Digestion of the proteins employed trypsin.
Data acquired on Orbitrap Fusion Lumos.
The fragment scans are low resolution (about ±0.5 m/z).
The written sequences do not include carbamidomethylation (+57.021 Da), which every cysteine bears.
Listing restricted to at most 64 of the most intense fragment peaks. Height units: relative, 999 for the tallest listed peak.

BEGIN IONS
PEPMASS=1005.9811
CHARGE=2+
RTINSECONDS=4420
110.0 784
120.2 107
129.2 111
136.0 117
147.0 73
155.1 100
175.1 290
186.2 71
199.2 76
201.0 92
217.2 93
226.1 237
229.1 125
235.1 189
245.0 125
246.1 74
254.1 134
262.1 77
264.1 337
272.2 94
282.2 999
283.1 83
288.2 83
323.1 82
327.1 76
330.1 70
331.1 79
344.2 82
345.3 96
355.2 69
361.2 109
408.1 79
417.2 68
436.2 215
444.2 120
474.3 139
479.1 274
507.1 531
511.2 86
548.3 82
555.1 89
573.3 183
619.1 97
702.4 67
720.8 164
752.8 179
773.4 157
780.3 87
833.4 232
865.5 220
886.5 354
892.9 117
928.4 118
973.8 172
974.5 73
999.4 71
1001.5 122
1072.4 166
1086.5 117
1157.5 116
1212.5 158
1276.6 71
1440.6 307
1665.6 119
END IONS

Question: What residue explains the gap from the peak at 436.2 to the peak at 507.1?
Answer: The observed gap, 70.9, agrees with the residue mass of alanine (A), 71.0.

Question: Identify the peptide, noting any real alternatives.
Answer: SGHPGAPMGM(ox)ADIAEVLWR (90%) / SGHPGAPM(ox)GMADIAEVLWR (10%)
The doubt is over which residue is modified.

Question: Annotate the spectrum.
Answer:
y1 +R	175.1
y2 +W	361.2
y3 +L	474.3
y4 +V	573.3
y5 +E	702.4
y6 +A	773.4
y7 +I	886.5
y8 +D	1001.5
y9 +A	1072.4
y11 +GM(ox)	1276.6
y13++ +PM	752.8
y16++ +PGA	865.5
b3 +SGH	282.2
b5 +PG	436.2
b6 +A	507.1
y2-NH3	344.2
b3-H2O	264.1
a3	254.1
a5	408.1
a6	479.1
imm(H)	110.0

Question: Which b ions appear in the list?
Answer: b3, b5 and b6.

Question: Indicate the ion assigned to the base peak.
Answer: The peak at m/z 282.2 is b3: the first 3 residues (SGH), charge 1+.

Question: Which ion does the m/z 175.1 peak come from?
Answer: m/z 175.1 is assigned as y1, that is, the last residue (R), charge 1+.